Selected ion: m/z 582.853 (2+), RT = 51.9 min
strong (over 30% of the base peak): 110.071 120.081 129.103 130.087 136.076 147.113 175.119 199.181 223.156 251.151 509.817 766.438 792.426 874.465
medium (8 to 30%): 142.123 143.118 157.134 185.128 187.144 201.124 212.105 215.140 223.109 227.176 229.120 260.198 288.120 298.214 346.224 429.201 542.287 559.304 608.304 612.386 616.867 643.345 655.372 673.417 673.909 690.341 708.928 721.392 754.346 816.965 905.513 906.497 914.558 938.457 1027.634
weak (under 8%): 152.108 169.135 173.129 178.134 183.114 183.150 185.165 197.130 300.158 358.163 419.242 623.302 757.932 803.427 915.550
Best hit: HLIDELALIK
Estimated confidence: 99%
PTMs: none
Molecular formula: C54H93N13O15
Share of listed intensity explained: 38%
Bond coverage: 7 of 9
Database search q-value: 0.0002
Measured neutral mass: 1163.691 Da
Fragment ions: 147.113 y1 +K, 260.198 y2 +I, 914.558 y8, 1027.634 y9 +L, 251.151 b2 +HL, 608.304 b5 +IDE, 721.392 b6 +L, 792.426 b7 +A, 905.513 b8 +L, 129.103 y1-H2O, 130.087 y1-NH3, 346.224 b3-H2O, 223.156 a2, 358.163 IDE internal, 429.201 DELA internal, 110.071 H immonium
Probably co-isolated: LLALMGM[Oxidation]PFR (2+), giving 175.119 y1, 227.176 b2, 298.214 b3, 419.242 y3, 623.302 y5, 938.457 y8

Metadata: Protease for the digest: trypsin. Peptide fragmentation: HCD.